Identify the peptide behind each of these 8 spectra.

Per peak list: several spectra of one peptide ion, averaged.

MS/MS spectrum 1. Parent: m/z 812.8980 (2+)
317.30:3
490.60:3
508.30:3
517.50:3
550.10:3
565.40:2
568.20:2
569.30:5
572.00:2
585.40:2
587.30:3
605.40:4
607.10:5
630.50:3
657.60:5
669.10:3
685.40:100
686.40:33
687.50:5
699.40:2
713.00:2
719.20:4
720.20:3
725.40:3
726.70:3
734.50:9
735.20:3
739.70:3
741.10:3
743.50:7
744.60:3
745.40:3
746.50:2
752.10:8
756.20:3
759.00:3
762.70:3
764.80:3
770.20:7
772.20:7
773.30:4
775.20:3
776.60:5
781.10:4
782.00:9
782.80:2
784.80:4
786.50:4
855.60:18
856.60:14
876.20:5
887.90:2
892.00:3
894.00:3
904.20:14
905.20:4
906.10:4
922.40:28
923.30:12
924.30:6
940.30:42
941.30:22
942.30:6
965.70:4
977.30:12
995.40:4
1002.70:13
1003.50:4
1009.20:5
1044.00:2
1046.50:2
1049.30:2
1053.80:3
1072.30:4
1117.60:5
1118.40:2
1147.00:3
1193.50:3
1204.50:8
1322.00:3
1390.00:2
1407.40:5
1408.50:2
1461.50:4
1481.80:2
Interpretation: DGTM[Oxidation]SDFGIPASIVAK 99%
Modifications: oxidation on M4
Protein match: Inducible lysine decarboxylase (cadA, P0A9H3)
Protein's organism: Escherichia coli
Annotated peaks: 317.30 (y3); 508.30 (b5); 685.40 (y7); 686.40 (y7 iso1); 752.10 (b7-H2O); 770.20 (b7); 855.60 (y9); 922.40 (b9-H2O); 923.30 (b9-H2O iso1); 940.30 (b9); 941.30 (b9 iso1); 1002.70 (y10); 1117.60 (y11); 1118.40 (y11 iso1); 1204.50 (y12)

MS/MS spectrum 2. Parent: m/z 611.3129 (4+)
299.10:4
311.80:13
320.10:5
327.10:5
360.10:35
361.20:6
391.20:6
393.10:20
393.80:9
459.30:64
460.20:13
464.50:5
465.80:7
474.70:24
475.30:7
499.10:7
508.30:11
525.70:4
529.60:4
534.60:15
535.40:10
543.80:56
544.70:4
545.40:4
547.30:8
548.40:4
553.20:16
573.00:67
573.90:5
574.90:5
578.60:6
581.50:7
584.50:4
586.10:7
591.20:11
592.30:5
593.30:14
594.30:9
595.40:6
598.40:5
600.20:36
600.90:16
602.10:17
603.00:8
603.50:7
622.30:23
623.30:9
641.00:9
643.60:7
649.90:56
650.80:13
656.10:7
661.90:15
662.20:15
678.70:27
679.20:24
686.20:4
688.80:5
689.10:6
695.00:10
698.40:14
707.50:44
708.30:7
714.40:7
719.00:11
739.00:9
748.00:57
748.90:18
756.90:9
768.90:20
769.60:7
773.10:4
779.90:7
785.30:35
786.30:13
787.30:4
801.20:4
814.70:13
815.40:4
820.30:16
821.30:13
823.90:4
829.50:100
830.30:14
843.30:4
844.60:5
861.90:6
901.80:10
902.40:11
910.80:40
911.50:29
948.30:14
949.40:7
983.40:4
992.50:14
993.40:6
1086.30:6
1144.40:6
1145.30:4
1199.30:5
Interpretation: AEQQLDKDSAIVPVYYYVNAR 99%
Modifications: none
Protein match: Periplasmic oligopeptide-binding protein OppA (oppA, P23843)
Protein's organism: Escherichia coli
Annotated peaks: 311.80 (y5++); 360.10 (y3); 361.20 (y3 iso1); 459.30 (y4); 460.20 (y4 iso1); 474.70 (y7++); 508.30 (b9++); 543.80 (b10++); 553.20 (b5-NH3); 573.00 (y9++); 591.20 (b11-H2O++); 600.20 (b11++); 622.30 (y5 or y10++); 641.00 (b12-H2O++); 649.90 (b12++); 678.70 (y11++); 698.40 (b13++); 714.40 (y12++); 739.00 (b14-H2O++); 748.00 (b14++); 785.30 (y6); 786.30 (y6 iso1); 815.40 (y14++); 829.50 (b15++); 910.80 (b16++); 948.30 (y7); 949.40 (y7 iso1); 992.50 (b17++); 1144.40 (y9); 1145.30 (y9 iso1)

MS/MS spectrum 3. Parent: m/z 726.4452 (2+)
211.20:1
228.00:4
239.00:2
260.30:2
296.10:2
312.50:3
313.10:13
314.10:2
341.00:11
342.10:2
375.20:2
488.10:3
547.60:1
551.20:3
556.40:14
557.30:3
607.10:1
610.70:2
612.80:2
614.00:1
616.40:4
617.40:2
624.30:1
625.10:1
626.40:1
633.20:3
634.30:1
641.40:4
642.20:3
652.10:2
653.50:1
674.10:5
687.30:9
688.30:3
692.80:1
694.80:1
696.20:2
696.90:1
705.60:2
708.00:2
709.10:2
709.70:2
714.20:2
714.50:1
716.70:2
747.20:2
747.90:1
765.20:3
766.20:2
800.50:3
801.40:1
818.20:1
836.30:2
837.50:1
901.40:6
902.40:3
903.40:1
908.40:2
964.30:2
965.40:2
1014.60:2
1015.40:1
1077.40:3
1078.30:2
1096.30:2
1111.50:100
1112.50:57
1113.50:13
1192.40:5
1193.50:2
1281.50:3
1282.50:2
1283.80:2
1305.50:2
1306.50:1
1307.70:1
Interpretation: AVGLPITLAQLDIK 99%
Modifications: none
Protein match: Glycerol dehydrogenase (gldA, P0A9S5)
Protein's organism: Escherichia coli
Annotated peaks: 228.00 (b3); 313.10 (a4); 341.00 (b4); 375.20 (y3); 488.10 (y4); 551.20 (b6); 556.40 (y10++); 612.80 (y11++); 616.40 (y5); 617.40 (y5 iso1); 641.40 (y12++); 652.10 (b7); 687.30 (y6); 688.30 (y6 iso1); 765.20 (b8); 766.20 (b8 iso1); 800.50 (y7); 801.40 (y7 iso1); 836.30 (b9); 901.40 (y8); 902.40 (y8 iso1); 964.30 (b10); 965.40 (b10 iso1); 1077.40 (b11); 1078.30 (b11 iso1); 1111.50 (y10); 1112.50 (y10 iso1); 1192.40 (b12); 1193.50 (b12 iso1); 1281.50 (y12); 1282.50 (y12 iso1); 1305.50 (b13); 1306.50 (b13 iso1)

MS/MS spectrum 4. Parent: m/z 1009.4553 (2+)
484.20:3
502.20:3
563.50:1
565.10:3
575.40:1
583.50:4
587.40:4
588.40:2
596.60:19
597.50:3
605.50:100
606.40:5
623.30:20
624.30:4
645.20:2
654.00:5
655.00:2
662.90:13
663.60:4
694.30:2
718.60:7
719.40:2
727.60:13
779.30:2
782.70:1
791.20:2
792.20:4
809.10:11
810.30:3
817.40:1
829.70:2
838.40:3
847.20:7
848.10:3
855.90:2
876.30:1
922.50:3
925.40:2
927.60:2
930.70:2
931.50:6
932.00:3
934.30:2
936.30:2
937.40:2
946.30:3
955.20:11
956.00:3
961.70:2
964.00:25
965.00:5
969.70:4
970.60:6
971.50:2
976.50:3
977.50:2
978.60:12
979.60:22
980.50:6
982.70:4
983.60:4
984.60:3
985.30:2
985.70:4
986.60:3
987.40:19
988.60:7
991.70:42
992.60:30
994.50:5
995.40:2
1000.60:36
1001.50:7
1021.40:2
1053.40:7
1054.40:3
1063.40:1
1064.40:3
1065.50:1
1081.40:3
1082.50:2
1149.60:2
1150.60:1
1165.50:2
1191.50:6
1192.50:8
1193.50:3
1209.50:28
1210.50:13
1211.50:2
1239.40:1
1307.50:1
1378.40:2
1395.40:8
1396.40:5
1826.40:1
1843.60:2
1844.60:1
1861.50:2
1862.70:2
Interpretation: FC[Carbamidomethyl]QEEDKSTNRPYTSR 99%
Modifications: carbamidomethylation on C2
Protein match: Fructose-1,6-bisphosphatase class 1 (fbp, P0A993)
Protein's organism: Escherichia coli
Annotated peaks: 565.10 (b4); 596.60 (y10-H2O++ or y10-NH3++); 605.50 (y10++); 623.30 (y5); 624.30 (y5 iso1); 662.90 (y11++); 694.30 (b5); 727.60 (y12++); 779.30 (y6); 791.20 (b6-H2O); 792.20 (b6-NH3); 809.10 (b6); 855.90 (y14++); 976.50 (y8-H2O); 994.50 (y8); 995.40 (y8 iso1); 1000.60 (p-H2O++); 1064.40 (y9-NH3); 1065.50 (y9-NH3 iso1); 1081.40 (y9); 1082.50 (y9 iso1); 1191.50 (y10-H2O); 1192.50 (y10-NH3); 1193.50 (y10-NH3 iso1); 1209.50 (y10); 1210.50 (y10 iso1); 1239.40 (b10); 1395.40 (b11); 1396.40 (b11 iso1)

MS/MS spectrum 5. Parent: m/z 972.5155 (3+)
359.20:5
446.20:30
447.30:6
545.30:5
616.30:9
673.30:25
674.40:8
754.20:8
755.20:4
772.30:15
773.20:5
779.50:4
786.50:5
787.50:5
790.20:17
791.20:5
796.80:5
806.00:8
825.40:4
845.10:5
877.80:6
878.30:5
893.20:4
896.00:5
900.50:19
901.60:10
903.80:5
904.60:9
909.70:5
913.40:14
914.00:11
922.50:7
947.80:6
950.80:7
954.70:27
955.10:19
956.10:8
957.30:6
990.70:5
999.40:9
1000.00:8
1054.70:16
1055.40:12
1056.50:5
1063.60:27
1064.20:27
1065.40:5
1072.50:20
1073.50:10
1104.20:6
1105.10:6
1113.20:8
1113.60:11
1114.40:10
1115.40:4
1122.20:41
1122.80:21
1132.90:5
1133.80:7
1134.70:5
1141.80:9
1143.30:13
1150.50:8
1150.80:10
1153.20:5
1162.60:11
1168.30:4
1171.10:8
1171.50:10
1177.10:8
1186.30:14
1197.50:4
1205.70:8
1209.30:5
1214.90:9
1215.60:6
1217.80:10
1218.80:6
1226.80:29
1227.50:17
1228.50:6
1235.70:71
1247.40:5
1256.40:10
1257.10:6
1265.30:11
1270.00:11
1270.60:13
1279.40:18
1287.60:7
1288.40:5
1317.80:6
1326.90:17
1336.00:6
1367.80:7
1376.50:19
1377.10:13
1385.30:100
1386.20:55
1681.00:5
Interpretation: ATTITSGGTPVQIDNTAGSATANLGAVSLVK 99%
Modifications: none
Protein match: Flagellin (fliC, P04949)
Protein's organism: Escherichia coli
Annotated peaks: 359.20 (y3); 446.20 (y4); 447.30 (y4 iso1); 545.30 (y5); 616.30 (y6); 673.30 (y7); 674.40 (y7 iso1); 772.30 (b9-H2O); 773.20 (b9-H2O iso1); 786.50 (y8); 790.20 (b9); 791.20 (b9 iso1); 877.80 (b19-H2O++); 900.50 (y9); 913.40 (b20-H2O++); 922.50 (b20++); 999.40 (b22-H2O++); 1055.40 (y11-NH3 or y22-NH3++); 1063.60 (y22++); 1072.50 (y11); 1073.50 (y11 iso1); 1122.20 (b24++); 1150.80 (b25++); 1171.50 (y25++); 1177.10 (b26-H2O++); 1186.30 (b26++); 1205.70 (y26-H2O++); 1214.90 (y26++); 1227.50 (b13); 1228.50 (b13 iso1); 1235.70 (b27++); 1265.30 (y27++); 1270.00 (b28-H2O++); 1279.40 (b28++); 1287.60 (y14); 1288.40 (y14 iso1); 1385.30 (b30++)

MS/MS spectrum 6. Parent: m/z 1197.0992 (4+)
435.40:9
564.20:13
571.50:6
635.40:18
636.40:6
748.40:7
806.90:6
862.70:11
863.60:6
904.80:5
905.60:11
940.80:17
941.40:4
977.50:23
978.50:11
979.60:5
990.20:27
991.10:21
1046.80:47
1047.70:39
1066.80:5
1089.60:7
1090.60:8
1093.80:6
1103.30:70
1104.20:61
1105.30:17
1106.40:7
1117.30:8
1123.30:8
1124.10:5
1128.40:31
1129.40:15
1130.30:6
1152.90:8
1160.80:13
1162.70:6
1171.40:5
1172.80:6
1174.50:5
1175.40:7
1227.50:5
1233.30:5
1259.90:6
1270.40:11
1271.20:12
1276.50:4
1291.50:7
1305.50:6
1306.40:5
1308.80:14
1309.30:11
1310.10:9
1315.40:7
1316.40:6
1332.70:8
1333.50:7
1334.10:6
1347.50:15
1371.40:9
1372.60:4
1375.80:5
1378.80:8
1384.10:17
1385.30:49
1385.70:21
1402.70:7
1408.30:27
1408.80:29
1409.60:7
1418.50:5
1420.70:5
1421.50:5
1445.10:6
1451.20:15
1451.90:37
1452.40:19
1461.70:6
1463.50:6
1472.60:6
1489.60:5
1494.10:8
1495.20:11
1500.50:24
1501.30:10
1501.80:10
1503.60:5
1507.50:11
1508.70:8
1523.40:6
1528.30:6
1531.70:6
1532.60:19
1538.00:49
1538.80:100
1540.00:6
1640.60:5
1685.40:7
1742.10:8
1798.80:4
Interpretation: GLGHAVLC[Carbamidomethyl]AHPVVGDEPVAVILPDVILDEYESDLSQDNLAEM[Oxidation]IR 98%
Modifications: carbamidomethylation on C8 and oxidation on M42
Protein match: UTP--glucose-1-phosphate uridylyltransferase (galU, P0AEP3)
Protein's organism: Escherichia coli
Annotated peaks: 435.40 (y3); 564.20 (y4); 635.40 (y5); 636.40 (y5 iso1); 748.40 (y6); 862.70 (y7); 863.60 (y7 iso1); 940.80 (b19++); 977.50 (y8); 978.50 (y8 iso1); 990.20 (b20++); 1046.80 (b21++); 1103.30 (b22++); 1174.50 (y10-H2O); 1270.40 (b36+++); 1308.80 (b37+++); 1315.40 (b26++); 1347.50 (y23++); 1402.70 (y12-H2O); 1408.30 (b40+++); 1420.70 (y12); 1421.50 (y12 iso1); 1451.20 (b41+++ or y39+++); 1494.10 (b29++); 1507.50 (y13); 1508.70 (y13 iso1); 1538.00 (b43+++); 1538.80 (y27++)

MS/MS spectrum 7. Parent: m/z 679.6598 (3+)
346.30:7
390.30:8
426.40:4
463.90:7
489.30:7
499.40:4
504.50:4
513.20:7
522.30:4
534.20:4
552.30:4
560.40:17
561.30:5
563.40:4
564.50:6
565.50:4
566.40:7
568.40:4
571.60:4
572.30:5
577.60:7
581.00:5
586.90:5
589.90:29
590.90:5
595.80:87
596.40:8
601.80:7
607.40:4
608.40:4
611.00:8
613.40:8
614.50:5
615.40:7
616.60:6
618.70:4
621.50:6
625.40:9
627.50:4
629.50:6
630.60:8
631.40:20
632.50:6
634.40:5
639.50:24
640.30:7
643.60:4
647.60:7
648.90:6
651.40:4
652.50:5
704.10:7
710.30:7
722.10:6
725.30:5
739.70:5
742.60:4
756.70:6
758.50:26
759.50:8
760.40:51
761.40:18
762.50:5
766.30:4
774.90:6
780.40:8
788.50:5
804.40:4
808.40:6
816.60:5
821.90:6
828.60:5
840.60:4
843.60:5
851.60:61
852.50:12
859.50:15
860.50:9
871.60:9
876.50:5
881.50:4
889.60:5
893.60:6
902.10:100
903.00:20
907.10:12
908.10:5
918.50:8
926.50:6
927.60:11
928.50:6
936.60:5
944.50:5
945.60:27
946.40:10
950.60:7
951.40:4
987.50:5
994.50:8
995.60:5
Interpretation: FSTWRPC[Carbamidomethyl]DQVEAAVGWK 99%
Modifications: carbamidomethylation on C7
Protein match: Transketolase 2 (tktB, P33570)
Protein's organism: Escherichia coli
Annotated peaks: 390.30 (y3); 489.30 (y4); 522.30 (b4); 560.40 (y5); 561.30 (y5 iso1); 589.90 (b9++); 595.80 (y15-H2O+++); 631.40 (y6); 632.50 (y6 iso1); 639.50 (b10++); 758.50 (y13++); 760.40 (y7); 761.40 (y7 iso1); 851.60 (y14++); 859.50 (y8); 860.50 (y8 iso1); 902.10 (y15++); 918.50 (b7-NH3); 945.60 (y16++); 987.50 (y9)

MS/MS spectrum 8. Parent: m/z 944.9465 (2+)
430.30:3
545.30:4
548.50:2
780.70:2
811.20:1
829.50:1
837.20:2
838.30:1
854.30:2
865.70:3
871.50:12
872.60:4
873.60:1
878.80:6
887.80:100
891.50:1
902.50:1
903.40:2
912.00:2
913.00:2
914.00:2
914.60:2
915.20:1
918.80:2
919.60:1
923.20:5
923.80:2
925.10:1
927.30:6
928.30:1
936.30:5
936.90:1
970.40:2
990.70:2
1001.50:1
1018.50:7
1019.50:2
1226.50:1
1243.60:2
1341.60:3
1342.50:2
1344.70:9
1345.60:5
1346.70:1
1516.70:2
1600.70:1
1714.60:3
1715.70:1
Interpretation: DTRGDTSWVPPEMIER 99%
Modifications: none
Protein match: Ferrienterobactin receptor (fepA, P05825)
Protein's organism: Escherichia coli
Annotated peaks: 430.30 (b4); 545.30 (b5); 548.50 (y4); 854.30 (y7-NH3); 871.50 (y7); 872.60 (y7 iso1); 887.80 (y15++); 1018.50 (b9); 1019.50 (b9 iso1); 1341.60 (b12); 1342.50 (b12 iso1); 1344.70 (y11); 1345.60 (y11 iso1)

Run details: The biological source of the sample is Escherichia coli. How were the ions fragmented? By CID. Low-resolution MS/MS; allow 0.5 m/z on fragment masses.